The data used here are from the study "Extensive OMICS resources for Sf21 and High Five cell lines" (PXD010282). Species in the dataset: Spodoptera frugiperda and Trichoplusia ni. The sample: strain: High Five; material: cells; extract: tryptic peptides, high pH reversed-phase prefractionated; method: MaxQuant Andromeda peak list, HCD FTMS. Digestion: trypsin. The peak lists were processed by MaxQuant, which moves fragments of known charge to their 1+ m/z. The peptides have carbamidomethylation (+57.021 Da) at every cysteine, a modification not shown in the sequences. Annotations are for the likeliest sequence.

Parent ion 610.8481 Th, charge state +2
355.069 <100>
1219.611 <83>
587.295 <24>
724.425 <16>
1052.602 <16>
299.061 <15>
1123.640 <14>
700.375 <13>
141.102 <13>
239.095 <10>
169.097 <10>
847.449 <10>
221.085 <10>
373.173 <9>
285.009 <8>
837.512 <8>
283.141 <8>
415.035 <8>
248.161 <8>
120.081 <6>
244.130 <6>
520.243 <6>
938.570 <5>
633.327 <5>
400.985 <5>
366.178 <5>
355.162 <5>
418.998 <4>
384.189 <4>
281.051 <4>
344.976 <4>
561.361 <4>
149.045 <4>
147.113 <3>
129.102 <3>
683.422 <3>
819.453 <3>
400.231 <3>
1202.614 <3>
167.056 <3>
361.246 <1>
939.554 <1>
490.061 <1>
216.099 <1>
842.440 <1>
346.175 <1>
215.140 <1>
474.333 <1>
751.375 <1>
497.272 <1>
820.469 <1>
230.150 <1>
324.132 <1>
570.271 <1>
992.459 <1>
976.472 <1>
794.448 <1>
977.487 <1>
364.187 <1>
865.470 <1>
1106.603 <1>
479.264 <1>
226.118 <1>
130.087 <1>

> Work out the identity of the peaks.
y1-H2O+ 129.102; y1-NH3+ 130.087; a2+ 141.102; y1+ 147.113; b2+ 169.097; y2-H2O+ 230.150; y2+ 248.161; b3+ 283.141; internal-IYS-H2O 346.175; y3+ 361.246; internal-IYS 364.187; b4-H2O+ 366.178; b4+ 384.189; y4+ 474.333; b5-H2O+ 479.264; b5+ 497.272; y5+ 561.361; y6+ 724.425; y7+ 837.512; b8-H2O+ 842.440; y9+ 1052.602; y10-NH3+ 1106.603; y10+ 1123.640

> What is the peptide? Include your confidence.
PANTIYSLITK
Certainty: very high

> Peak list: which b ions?
b2, b3, b4 and b5.

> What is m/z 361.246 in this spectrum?
m/z 361.246 is assigned as y3+, that is, the last 3 residues (ITK), charge 1+.